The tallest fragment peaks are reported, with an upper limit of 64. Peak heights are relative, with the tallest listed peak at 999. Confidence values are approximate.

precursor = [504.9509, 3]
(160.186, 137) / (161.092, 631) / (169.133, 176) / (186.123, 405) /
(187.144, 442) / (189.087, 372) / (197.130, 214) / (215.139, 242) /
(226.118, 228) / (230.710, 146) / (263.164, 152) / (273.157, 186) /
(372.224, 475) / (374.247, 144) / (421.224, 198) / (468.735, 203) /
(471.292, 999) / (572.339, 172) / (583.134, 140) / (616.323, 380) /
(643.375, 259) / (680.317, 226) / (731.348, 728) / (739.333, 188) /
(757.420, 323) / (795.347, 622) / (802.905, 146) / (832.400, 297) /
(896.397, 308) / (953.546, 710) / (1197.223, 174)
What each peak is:
  374.25 y4
  471.29 y5
  572.34 y6
  643.38 y7
  757.42 y8
  953.55 y10
  189.09 b2
  161.09 a2
  226.12 int. PGA
  273.16 int. SGK
  372.22 int. SGKV
Assignment: TSSGKVPVNATPGAVK, probability 0.90
Modifications: none
Calculated monoisotopic mass: 1511.8308 Da
Error: +0.1 ppm
Explained intensity: 45%

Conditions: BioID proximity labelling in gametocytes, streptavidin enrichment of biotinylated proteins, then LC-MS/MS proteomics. Sample details: organism: Plasmodium falciparum. Enzyme used for proteolysis: trypsin. These are HCD spectra.